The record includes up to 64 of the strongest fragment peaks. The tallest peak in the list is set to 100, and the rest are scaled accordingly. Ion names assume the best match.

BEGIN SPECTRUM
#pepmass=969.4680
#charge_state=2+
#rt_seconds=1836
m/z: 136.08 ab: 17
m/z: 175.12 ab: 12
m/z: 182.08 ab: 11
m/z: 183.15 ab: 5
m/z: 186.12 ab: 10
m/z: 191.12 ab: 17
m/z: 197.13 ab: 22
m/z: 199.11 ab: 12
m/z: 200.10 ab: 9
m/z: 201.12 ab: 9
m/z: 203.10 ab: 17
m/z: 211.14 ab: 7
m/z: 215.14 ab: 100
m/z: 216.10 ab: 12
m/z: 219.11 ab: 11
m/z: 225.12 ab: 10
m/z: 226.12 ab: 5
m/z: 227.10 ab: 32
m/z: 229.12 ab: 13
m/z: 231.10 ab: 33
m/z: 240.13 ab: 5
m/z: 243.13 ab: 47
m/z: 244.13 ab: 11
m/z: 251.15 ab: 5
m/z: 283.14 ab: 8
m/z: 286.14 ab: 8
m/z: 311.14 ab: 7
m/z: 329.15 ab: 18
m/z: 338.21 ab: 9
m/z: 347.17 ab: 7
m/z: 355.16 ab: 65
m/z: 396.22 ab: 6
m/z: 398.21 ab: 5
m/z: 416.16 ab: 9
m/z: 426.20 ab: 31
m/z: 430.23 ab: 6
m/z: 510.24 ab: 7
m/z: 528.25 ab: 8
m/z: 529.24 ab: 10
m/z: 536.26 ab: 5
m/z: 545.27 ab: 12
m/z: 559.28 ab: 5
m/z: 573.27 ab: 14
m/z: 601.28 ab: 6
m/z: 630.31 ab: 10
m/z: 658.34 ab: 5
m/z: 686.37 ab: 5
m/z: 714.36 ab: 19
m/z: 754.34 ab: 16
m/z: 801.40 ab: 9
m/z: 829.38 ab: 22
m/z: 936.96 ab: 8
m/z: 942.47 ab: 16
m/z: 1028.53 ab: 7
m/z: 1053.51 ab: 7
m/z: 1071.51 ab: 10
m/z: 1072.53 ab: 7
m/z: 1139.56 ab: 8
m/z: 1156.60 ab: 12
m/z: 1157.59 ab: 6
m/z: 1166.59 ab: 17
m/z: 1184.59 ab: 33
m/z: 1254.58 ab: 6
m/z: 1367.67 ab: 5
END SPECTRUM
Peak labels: a2 = 215.14, int PEQ = 355.16, b2 = 243.13, b10 = 1184.59, int PEQA = 426.20, y2 = 329.15, b10-H2O = 1166.59, imm Y = 136.08, y6 = 754.34, int PEQAF = 573.27, a10 = 1156.60, y1 = 182.08, b9 = 1071.51, b2-H2O = 225.12, int YDHL = 529.24, int YDH = 416.16, b3-H2O = 338.21, y4 = 528.25, int LDG = 286.14, int QAF = 347.17, b9-H2O = 1053.51, y4-H2O = 510.24, b9^2 = 536.26
Plausible peptides:
1) EILDGKYDHLPEQAFY	0.85
Elemental formula: C90H128N20O28
Organism: Nitrospira moscoviensis
Observed mass: 1936.921 Da
Stretches of unproven order: E1-I2, L3-H9, P11-E12, Q13-A14

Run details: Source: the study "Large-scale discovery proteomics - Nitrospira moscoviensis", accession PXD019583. The sample was obtained from Nitrospira moscoviensis. Experimental condition: strain: M-1; genome: NZ_CP011801.1; material: cells; medium: NOB mineral salts medium with nitrite; setting: membrane bioreactor, steady state; extract: membrane protein fraction (DDM solubilised). Digestion protease: trypsin. Mass spectrometer: Q Exactive.